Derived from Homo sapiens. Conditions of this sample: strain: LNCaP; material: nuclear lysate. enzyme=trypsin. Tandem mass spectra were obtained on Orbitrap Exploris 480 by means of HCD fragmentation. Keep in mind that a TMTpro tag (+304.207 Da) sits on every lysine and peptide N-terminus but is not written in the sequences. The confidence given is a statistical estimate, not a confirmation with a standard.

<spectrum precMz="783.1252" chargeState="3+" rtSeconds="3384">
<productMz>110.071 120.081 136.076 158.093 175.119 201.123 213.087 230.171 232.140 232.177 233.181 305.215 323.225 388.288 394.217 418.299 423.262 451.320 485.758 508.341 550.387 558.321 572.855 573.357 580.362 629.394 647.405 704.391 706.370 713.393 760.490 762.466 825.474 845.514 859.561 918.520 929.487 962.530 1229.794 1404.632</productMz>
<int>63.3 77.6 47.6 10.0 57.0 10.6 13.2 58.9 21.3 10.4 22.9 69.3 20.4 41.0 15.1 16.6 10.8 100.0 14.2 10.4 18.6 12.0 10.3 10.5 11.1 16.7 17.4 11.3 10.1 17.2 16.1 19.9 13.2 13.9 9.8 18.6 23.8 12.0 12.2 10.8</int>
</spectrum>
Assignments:
451.320  y1+
550.387  y2+
762.466  y4+
962.530  y6+
845.514  b5+
423.262  b5++
572.855  b8++
629.394  b9++
647.405  y3-H2O+
305.215  intact tag
573.357  b8++ iso1
Ranking:
  VRLGDVISIQPCPDVK (highly likely)
Mods: only the fixed ones
Mass error: -2.2 ppm
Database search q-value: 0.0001
From protein: Transitional endoplasmic reticulum ATPase (VCP, P55072)
Position in protein: 94-109
Organism: Homo sapiens
Neutral mass: 2346.354 Da
Residues the ladder does not order: V1-D5, V6-S8, P11-C12, P13-D14